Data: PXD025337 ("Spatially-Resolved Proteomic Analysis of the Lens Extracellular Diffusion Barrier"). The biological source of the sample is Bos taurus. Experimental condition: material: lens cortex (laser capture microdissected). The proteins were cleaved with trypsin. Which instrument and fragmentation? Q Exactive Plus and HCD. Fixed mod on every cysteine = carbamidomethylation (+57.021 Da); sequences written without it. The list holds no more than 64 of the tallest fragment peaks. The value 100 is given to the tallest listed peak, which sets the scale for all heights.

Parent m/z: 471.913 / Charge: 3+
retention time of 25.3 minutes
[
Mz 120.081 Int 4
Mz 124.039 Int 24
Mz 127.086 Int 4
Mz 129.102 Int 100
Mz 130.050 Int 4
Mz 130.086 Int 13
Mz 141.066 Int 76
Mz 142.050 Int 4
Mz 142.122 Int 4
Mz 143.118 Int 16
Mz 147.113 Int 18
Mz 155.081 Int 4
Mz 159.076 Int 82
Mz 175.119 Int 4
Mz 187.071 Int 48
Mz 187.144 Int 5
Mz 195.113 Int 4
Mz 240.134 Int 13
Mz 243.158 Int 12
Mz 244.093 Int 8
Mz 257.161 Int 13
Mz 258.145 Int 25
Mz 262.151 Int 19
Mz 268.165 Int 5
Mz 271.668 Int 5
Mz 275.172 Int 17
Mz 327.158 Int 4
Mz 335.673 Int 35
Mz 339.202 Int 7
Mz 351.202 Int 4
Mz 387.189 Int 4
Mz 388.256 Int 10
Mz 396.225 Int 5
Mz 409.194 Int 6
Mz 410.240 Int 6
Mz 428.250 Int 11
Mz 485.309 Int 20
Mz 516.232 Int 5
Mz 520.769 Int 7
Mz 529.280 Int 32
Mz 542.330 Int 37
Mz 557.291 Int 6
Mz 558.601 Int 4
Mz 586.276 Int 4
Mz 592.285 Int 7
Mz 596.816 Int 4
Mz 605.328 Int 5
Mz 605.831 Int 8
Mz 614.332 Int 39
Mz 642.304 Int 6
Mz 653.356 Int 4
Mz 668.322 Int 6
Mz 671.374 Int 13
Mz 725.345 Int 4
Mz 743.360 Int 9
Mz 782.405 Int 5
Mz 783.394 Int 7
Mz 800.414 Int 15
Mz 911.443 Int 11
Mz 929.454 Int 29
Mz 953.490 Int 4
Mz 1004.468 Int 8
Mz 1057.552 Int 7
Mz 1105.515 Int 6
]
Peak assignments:
- 147.11: y1
- 275.17: y2
- 388.26: y3
- 485.31: y4
- 243.16: y4(2+)
- 542.33: y5
- 271.67: y5(2+)
- 671.37: y6
- 800.41: y7
- 929.45: y8
- 1057.55: y9
- 529.28: y9(2+)
- 614.33: y11(2+)
- 187.07: b2
- 244.09: b3
- 743.36: b7
- 129.10: y1-H2O
- 130.09: y1-NH3
- 257.16: y2-H2O
- 258.15: y2-NH3
- 653.36: y6-H2O
- 782.41: y7-H2O
- 783.39: y7-NH3
- 911.44: y8-H2O
- 520.77: y9-NH3(2+)
- 605.33: y11-H2O(2+)
- 725.35: b7-H2O
- 159.08: a2
- 127.09: internal GP-CO
- 155.08: internal GP
- 268.17: internal GPL
- 339.20: internal PLQ
- 387.19: internal KEE
- 396.23: internal GPLQ
- 428.25: internal EGLK
- 516.23: internal KEEE
Peptide: GEGLKEEEGPLQK [confident, 99%]
Molecular formula: C60H100N16O23; Monoisotopic mass: 1412.7147 Da; Matched intensity: 68%; Bonds covered: 11 of 12; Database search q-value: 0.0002; Observed mass: 1412.717 Da